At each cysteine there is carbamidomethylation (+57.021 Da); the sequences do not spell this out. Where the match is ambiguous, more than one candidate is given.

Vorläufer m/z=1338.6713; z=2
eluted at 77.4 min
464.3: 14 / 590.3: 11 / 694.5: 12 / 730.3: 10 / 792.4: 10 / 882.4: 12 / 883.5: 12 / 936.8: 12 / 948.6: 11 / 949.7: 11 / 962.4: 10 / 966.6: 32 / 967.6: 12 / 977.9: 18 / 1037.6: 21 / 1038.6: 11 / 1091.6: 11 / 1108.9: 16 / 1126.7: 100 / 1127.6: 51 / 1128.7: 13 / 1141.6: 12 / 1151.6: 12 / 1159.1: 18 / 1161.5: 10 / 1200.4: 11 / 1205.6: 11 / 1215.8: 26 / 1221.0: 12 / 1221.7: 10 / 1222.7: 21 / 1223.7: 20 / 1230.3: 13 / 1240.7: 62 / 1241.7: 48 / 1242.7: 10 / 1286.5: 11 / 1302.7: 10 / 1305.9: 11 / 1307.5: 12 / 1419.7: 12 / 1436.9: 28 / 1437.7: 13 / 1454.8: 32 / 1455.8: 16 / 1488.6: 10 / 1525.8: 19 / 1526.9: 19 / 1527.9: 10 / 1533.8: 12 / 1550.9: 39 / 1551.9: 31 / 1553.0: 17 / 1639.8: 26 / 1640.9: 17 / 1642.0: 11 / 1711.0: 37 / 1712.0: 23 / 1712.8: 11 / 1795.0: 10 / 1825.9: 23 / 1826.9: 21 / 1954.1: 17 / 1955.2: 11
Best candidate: FVLTFDKDANADVNPFSTTEFVAK - 99%
Mods: none; Chemical formula: C123H182N28O39; Monoisotopic mass: 2675.3119 Da; Bonds covered: 14 of 23; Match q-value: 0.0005; Order not fixed by the main ion series: F1-V2, T4-D6, D12-V13, P15-F16, S17-T18, T19-E20, F21-V22, A23-K24
Peak identities: 1126.7 = y10, 1240.7 = y11, 1127.6 = y10 isotope, 1241.7 = y11 isotope, 1550.9 = b14, 1711.0 = y16, 1454.8 = y13, 966.6 = b8, 1551.9 = b14 isotope, 1436.9 = b13, 1215.8 = y22++, 1639.8 = y15, 1825.9 = y17, 1712.0 = y16 isotope, 1222.7 = b11, 1826.9 = y17 isotope, 1037.6 = b9, 1525.8 = y14, 1526.9 = y14 isotope, 1159.1 = y21++, 1954.1 = y18, 1640.9 = y15 isotope, 1455.8 = y13 isotope, 464.3 = y4, 1230.3 = b22++, 1437.7 = b13 isotope, 967.6 = b8 isotope, 882.4 = y8, 1151.6 = b10, 694.5 = y6, 1419.7 = b13-NH3, 1533.8 = b14-NH3, 590.3 = b5-H2O, 949.7 = b8-NH3, 1038.6 = b9 isotope, 1955.2 = y18 isotope, 948.6 = b8-H2O, 1205.6 = b11-NH3, 1795.0 = b16

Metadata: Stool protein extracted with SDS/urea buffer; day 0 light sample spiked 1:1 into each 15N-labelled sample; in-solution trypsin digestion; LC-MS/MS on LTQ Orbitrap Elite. The protease here was trypsin. Acquired on LTQ Orbitrap Elite with CID. Fragment tolerance: 0.5 m/z.